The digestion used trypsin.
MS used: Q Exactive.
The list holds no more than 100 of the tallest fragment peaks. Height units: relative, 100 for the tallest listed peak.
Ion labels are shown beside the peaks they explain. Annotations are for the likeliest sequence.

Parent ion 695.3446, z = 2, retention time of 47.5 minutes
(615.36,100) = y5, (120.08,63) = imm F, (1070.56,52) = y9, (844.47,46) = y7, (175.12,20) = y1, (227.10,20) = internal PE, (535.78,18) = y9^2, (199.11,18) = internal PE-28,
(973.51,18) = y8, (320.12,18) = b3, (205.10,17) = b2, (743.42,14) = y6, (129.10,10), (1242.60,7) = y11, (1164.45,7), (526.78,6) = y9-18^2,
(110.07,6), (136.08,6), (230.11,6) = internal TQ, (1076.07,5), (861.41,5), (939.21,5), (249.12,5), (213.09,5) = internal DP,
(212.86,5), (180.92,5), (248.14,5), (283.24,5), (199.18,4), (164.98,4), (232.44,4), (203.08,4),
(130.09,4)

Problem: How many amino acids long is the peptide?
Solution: Residues: 12.

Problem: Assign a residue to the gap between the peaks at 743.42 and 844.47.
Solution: The spacing comes out at 101.05. That corresponds to threonine (T), residue mass 101.05.

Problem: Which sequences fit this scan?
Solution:
#1 FGDPETQPVMLR (0.99)

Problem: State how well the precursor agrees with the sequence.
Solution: Taking 695.3452 as the calculated m/z, the error equals -0.9 ppm.